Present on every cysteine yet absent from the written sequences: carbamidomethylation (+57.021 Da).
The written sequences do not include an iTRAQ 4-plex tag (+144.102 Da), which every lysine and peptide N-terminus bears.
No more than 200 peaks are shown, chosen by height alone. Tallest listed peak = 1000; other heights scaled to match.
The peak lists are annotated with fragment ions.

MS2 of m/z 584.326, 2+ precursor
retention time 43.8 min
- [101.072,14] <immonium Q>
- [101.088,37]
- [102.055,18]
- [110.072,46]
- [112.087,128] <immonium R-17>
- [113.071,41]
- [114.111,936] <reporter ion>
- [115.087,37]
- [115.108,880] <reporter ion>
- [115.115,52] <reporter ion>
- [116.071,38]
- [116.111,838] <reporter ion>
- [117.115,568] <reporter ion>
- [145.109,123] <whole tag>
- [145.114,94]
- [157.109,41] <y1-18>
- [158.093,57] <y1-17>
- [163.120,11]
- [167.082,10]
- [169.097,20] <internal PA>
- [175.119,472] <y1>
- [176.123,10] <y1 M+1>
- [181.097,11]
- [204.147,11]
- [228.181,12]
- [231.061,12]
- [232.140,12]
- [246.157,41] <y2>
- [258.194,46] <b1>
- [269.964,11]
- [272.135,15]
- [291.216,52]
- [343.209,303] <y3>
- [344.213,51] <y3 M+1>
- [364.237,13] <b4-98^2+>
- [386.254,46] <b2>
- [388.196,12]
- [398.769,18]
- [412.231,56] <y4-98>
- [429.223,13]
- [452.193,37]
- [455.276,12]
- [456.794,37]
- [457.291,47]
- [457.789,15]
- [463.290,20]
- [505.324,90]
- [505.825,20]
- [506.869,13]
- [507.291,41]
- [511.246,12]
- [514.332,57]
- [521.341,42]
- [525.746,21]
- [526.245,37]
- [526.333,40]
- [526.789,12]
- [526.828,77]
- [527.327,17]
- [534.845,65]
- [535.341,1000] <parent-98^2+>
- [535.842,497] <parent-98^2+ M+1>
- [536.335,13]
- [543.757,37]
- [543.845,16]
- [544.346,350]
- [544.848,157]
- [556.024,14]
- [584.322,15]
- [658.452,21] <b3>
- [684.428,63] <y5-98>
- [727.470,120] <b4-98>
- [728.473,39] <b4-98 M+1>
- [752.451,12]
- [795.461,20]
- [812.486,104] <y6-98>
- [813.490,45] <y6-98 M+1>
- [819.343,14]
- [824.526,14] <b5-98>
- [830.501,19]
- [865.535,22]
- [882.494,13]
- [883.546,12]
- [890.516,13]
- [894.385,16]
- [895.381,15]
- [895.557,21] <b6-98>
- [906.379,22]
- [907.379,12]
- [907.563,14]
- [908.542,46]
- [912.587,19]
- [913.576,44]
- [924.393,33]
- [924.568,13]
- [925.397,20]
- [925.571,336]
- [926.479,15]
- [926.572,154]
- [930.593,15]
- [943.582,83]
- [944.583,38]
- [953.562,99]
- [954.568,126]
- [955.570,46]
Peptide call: LQKS[+79.9663]PAR
Certainty: 0.99
Competing matches: n/a
Modified residues: phosphorylation on S4 | Formula: C42[13C]6H87N14[15N]2O15P | Share of listed intensity explained: 68% | Cleavages seen: 6 of 6 | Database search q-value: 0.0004 | Protein match: WD repeat-containing protein 53 (Wdr53, Q9DB94) | Species: Mus musculus | Measured neutral mass: 1166.637 Da

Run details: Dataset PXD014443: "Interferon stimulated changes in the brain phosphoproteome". The sample is from Mus musculus. The proteins were cleaved with trypsin. The instrument in this experiment was Q Exactive.